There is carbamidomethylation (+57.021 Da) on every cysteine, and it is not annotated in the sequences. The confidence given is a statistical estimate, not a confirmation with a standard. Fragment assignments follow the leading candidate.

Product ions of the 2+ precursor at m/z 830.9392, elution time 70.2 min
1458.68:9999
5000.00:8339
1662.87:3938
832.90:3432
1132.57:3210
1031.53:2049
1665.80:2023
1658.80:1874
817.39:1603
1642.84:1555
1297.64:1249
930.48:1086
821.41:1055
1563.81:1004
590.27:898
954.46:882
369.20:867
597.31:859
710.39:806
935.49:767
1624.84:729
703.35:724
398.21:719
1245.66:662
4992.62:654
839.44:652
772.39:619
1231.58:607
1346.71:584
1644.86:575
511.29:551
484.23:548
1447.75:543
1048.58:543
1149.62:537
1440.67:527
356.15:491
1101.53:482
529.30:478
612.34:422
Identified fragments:
- y6, 817.39
- y7 +L, 930.48
- y8 +T, 1031.53
- y9 +T, 1132.57
- y10 +L, 1245.66
- y11 +T, 1346.71
- y12 +T, 1447.75
- b5, 529.30
- y13-18^2+, 772.39
- b4-18, 398.21
- b5-18, 511.29
Putative peptide: VNTTLTTLYLDHNR (firm)
Modified residues: none; Chemical formula: C72H117N21O24; Precursor mass error: +3.5 ppm; Intensity explained: 20%; Bond coverage: 7 of 13; Source protein: F-box domain-containing protein (EDS130_LOCUS34588, A0A815JCC1); Residues whose order the peaks leave open: V1-N2, Y9-R14

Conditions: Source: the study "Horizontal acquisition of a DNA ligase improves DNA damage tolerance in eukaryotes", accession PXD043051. The biological source of the sample is Adineta vaga. Conditions of this sample: material: whole animal soluble protein extract. Protein cleavage by trypsin. The spectra were recorded on timsTOF Pro.